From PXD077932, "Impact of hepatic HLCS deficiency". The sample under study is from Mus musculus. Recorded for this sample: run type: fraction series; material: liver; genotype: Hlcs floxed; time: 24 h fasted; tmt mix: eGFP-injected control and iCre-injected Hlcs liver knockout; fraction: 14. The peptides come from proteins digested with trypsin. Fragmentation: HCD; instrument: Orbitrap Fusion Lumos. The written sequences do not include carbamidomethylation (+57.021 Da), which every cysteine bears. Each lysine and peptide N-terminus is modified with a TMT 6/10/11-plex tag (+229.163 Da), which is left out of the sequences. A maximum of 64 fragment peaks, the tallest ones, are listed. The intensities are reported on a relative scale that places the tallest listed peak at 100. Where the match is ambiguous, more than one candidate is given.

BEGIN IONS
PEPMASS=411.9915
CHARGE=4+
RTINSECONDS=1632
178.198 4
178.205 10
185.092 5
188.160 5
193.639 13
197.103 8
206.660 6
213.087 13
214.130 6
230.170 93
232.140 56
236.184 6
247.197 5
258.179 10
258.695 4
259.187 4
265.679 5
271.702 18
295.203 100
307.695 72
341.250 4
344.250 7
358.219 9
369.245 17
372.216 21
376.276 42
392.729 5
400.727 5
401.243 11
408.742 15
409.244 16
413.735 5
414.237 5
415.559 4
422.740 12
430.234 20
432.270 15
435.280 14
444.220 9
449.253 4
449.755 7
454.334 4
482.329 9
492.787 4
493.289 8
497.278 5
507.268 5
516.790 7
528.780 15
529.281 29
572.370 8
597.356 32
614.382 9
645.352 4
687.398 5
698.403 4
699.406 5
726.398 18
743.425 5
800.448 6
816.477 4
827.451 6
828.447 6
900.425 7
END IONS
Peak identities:
mz,ion
376.276,y1
295.203,y3++
401.243,y5++
193.639,b1++
614.382,b3
307.695,b3++
743.425,b4
372.216,b4++
422.740,b5++
528.780,b7++
258.179,y2-NH3++
572.370,y3-NH3
687.398,y4-NH3
392.729,y5-NH3++
482.329,b2-NH3
597.356,b3-NH3
726.398,b4-NH3
827.451,b5-NH3
413.735,b5-H2O++
185.092,internal PD-CO
213.087,internal PD
214.130,internal GR
230.170,tag ion
414.237,b5-H2O++ 13C
What it could be:
1. RLDETPDGRK | high
Molecular formula: C64[13C]8H123N19[15N]2O22; Calculated monoisotopic mass: 1643.9361 Da; Precursor mass error: +0.5 ppm; Share of listed intensity explained: 58%; Bond coverage: 6 of 9; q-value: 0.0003; Source protein: Glycerol-3-phosphate acyltransferase 1, mitochondrial (Gpam, Q61586); Precursor neutral mass: 1643.937 Da; Order not fixed by the main ion series: L2-D3, P6-D7, G8-R9